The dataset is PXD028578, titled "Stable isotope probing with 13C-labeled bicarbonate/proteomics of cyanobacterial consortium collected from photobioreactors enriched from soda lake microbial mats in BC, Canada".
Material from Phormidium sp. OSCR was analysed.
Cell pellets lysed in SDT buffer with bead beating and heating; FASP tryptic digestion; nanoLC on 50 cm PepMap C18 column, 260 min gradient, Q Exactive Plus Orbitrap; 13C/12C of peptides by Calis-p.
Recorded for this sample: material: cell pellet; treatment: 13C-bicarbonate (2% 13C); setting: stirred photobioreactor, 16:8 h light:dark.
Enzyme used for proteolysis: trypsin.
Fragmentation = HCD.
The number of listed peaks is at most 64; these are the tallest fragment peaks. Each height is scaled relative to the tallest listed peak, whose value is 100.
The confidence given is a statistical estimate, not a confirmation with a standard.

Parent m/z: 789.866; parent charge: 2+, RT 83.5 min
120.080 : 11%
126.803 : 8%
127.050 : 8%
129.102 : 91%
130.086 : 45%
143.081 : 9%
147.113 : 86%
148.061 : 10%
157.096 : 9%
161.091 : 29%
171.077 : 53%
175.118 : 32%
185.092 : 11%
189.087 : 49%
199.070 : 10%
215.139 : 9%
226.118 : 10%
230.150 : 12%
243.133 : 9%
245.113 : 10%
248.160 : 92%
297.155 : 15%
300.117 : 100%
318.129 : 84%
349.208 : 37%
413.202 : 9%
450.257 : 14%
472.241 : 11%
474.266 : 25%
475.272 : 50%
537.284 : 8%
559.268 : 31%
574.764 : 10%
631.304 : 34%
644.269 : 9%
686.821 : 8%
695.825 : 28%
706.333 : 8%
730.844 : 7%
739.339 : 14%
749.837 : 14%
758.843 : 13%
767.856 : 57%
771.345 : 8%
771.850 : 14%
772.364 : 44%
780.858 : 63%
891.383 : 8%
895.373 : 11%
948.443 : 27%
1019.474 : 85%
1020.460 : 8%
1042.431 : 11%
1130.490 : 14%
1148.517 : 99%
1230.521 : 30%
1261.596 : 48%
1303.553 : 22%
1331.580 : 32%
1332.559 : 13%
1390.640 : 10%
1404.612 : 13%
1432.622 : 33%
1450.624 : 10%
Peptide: unidentified